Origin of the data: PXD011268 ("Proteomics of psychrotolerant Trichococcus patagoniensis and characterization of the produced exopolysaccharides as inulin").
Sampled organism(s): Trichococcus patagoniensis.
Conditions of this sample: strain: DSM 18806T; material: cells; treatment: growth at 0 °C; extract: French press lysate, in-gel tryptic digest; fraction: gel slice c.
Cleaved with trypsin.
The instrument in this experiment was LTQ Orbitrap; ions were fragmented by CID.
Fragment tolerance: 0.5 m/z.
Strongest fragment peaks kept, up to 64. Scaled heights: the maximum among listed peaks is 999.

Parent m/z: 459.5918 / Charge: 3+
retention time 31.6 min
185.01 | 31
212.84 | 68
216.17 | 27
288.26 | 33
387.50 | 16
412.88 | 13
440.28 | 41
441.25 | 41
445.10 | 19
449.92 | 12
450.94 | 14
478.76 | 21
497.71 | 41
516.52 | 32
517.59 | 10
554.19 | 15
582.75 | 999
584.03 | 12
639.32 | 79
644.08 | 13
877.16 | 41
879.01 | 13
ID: VLGIDPIEHDIR
Estimated probability: 0.99
Calculated mass: 1375.7460 Da | Mass error: +5.5 ppm | Explained intensity: 80% | Backbone bonds with an ion: 4 of 11 | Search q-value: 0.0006 | Species: Trichococcus patagoniensis | Observed mass: 1375.754 Da | Order taken from the database: G3-I4, P6-R12
Fragment ions: 185.01 -> a2, 212.84 -> b2, 440.28 -> y7^2, 478.76 -> b9-18^2, 497.71 -> y8^2, 582.75 -> y10^2, 639.32 -> y11^2